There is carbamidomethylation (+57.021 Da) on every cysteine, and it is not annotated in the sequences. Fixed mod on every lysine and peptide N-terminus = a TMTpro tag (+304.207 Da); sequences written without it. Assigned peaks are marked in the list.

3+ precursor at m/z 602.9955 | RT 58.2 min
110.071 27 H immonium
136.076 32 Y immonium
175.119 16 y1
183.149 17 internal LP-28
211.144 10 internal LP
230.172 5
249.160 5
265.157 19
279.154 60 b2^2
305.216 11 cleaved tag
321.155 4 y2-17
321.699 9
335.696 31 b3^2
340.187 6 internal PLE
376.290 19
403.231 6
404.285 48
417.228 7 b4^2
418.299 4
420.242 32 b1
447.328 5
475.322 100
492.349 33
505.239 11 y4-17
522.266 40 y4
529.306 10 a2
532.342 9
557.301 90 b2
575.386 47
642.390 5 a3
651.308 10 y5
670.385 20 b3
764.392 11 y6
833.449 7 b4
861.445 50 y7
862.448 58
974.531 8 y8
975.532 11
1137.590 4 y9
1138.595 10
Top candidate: DHLYLPLEPSYR
Match probability: 0.99
Close rivals: none close
Modified residues: only the fixed ones; Formula: C78[13C]7H128N18[15N]2O23; Theoretical neutral mass: 1805.9637 Da; Bond coverage: 9 of 11; From protein: Nuclear factor of activated T-cells, cytoplasmic 3 (NFATC3, Q12968); Location: 147-158; Protein's organism: Homo sapiens; Residues the ladder does not order: P9-Y11

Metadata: Sample from Homo sapiens. Sample conditions: material: cells. Protein digestion was performed with trypsin. Precursor fragmentation: HCD.